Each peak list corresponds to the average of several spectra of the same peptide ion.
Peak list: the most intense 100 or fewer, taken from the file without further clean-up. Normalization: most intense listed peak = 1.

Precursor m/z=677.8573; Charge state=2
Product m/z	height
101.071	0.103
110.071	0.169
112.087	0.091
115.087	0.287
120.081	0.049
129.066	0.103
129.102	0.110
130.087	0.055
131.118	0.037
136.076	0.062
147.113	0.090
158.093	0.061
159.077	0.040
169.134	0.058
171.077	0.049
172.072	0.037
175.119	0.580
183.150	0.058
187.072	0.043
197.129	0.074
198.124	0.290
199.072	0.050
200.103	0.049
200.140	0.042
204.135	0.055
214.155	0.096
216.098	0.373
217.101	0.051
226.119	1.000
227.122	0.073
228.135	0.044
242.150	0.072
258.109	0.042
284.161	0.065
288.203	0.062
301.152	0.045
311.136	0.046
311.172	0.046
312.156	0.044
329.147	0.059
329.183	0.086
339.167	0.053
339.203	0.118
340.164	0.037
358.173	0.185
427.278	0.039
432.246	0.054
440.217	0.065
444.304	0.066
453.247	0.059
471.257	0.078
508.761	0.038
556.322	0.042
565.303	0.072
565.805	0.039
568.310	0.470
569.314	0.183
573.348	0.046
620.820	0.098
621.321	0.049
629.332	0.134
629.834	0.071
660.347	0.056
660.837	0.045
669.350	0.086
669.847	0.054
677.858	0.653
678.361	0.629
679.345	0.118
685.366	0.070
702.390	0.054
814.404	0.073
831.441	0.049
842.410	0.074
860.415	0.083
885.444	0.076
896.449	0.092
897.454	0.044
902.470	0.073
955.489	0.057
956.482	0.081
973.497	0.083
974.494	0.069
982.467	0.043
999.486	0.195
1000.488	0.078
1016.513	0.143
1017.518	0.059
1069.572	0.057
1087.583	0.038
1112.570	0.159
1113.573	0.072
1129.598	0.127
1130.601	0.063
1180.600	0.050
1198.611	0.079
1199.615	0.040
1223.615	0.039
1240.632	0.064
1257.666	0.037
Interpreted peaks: y1 at 175.12; y3 at 444.30; y4 at 573.35; y5 at 702.39; y7 at 902.47; y8 at 1016.51; y8 2+ at 508.76; y9 at 1129.60; y9 2+ at 565.30; y10 at 1257.67; y10 2+ at 629.33; b2 at 226.12; b3 at 339.20; b4 at 453.25; b10 at 1180.60; y1-NH3 at 158.09; y3-NH3 at 427.28; y4-NH3 at 556.32; y5-NH3 at 685.37; y6-NH3 at 814.40; y7-NH3 at 885.44; y8-NH3 at 999.49; y9-NH3 at 1112.57; y10-NH3 at 1240.63; y10-NH3 2+ at 620.82; a2 at 198.12; p-NH3 2+ at 669.35; p 2+ at 677.86; int(IN-CO) at 200.14; int(QI-CO) at 214.16; int(IN) at 228.14; int(QI) at 242.15; imm. Q at 101.07; imm. R-NH3 at 112.09; b2 13C at 227.12; y9 2+ 13C at 565.81; y10-NH3 2+ 13C at 621.32; y10 2+ 13C at 629.83; p-NH3 2+ 13C at 669.85; p 2+ 13C at 678.36; y8-NH3 13C at 1000.49; y8 13C at 1017.52; y9-NH3 13C at 1113.57; y9 13C at 1130.60
Interpretation: PQINAEEEIRR (0.99)
Modifications: none
Intensity explained: 57%
From protein: NH(3)-dependent NAD(+) synthetase (nadE, P18843)
Residues the ladder does not order: A5-E6, I9-R10

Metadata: Species sampled: Escherichia coli. The method of fragmentation was HCD.